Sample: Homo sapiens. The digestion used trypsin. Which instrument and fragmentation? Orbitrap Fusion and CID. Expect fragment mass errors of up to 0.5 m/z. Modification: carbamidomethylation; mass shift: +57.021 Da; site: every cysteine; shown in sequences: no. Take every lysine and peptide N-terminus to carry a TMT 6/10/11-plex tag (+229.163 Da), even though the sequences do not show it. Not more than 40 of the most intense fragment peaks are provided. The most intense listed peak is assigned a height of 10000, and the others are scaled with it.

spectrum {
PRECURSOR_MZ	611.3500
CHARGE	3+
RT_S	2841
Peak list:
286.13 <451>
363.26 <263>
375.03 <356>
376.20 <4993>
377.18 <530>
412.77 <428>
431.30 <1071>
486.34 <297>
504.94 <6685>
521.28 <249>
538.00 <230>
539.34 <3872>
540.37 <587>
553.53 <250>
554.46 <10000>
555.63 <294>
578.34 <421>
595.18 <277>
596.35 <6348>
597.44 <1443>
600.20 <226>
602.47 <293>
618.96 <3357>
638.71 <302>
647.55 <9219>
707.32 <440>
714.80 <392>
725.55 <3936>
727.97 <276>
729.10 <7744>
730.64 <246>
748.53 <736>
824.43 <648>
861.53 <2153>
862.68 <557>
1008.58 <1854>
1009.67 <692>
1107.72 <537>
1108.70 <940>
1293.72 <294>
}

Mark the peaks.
{"y1 +K": 376.20, "y2 +Y": 539.34, "y3 +G": 596.35, "y4 +E": 725.55, "y4++": 363.26, "y5 +V": 824.43, "y5++": 412.77, "y6++ +F": 486.34, "b5": 748.53, "b6 +L": 861.53, "b6++": 431.30, "b7 +F": 1008.58, "b7++": 504.94, "b8 +V": 1107.72, "b8++": 554.46, "b9++ +E": 618.96, "b10 +G": 1293.72, "b10++": 647.55, "b11++ +Y": 729.10, "y2-H2O": 521.28, "y3-H2O": 578.34, "y4-H2O": 707.32, "y1 isotope": 377.18, "y2 isotope": 540.37, "y3 isotope": 597.44, "b6 isotope": 862.68, "b7 isotope": 1009.67}

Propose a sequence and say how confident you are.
{"VGSFQLFVEGYK": 0.99}